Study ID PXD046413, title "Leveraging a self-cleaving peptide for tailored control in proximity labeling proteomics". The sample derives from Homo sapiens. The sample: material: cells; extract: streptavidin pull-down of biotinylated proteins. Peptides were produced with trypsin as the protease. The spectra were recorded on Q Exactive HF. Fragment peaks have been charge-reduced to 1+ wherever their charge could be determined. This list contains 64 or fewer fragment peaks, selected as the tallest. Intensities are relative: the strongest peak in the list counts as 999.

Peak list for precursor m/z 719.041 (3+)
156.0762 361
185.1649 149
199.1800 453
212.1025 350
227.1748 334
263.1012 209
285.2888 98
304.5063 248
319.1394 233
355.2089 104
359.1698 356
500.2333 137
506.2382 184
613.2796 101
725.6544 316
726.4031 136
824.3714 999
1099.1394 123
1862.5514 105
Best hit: LILSETSIFDVLPNFFYH (probable)
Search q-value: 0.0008
From protein: Acetyl-CoA carboxylase 1 (ACACA, Q13085)
Position in protein: 1123-1140
Measured neutral mass: 2154.101 Da
Termini: one end was not made by the enzyme
Fragment annotation:
156.0762 361 y1
185.1649 149 unknown
199.1800 453 a2
212.1025 350 int PN
227.1748 334 b2
263.1012 209 int FD
285.2888 98 unknown
304.5063 248 unknown
319.1394 233 y2
355.2089 104 unknown
359.1698 356 int PNF
500.2333 137 unknown
506.2382 184 int PNFF
613.2796 101 y4
725.6544 316 unknown
726.4031 136 b7-H2O
824.3714 999 y6
1099.1394 123 unknown
1862.5514 105 unknown